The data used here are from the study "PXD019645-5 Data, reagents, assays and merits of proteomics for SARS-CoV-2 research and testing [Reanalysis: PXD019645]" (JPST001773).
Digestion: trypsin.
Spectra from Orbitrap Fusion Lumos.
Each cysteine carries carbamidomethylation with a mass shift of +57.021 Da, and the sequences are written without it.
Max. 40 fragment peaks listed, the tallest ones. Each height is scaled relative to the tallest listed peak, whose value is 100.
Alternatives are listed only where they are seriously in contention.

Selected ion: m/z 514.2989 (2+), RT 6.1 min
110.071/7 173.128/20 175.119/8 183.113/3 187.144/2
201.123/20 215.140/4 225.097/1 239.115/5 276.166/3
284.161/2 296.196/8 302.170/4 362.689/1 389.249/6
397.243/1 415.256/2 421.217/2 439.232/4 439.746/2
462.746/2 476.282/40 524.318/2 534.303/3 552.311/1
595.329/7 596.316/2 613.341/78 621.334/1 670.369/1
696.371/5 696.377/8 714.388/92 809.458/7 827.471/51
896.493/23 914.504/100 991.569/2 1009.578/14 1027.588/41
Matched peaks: 914.50 = y8, 714.39 = y6, 613.34 = y5, 827.47 = y7, 1027.59 = parent, 476.28 = y4, 896.49 = y8-H2O, 201.12 = b2, 173.13 = a2, 296.20 = b3-H2O, 696.38 = y6-H2O, 175.12 = y1, 595.33 = y5-H2O, 809.46 = y7-H2O, 110.07 = immonium H, 389.25 = y3, 239.12 = int. TH, 302.17 = int. SLT, 439.23 = int. SLTH, 215.14 = int. LT, 183.11 = b2-H2O, 276.17 = y2, 534.30 = b5-H2O, 284.16 = int. SLT-H2O, 187.14 = int. LT-CO, 415.26 = b4, 596.32 = y5-NH3, 524.32 = a5, 552.31 = b5, 225.10 = int. HS, 397.24 = b4-H2O, 621.33 = b6-H2O
Assignment: ISLTHSLTR - 99%
Molecular formula: C44H78N14O14
Monoisotopic mass: 1026.5822 Da
Precursor error: +1.0 ppm
Backbone bonds with an ion: 8 of 8
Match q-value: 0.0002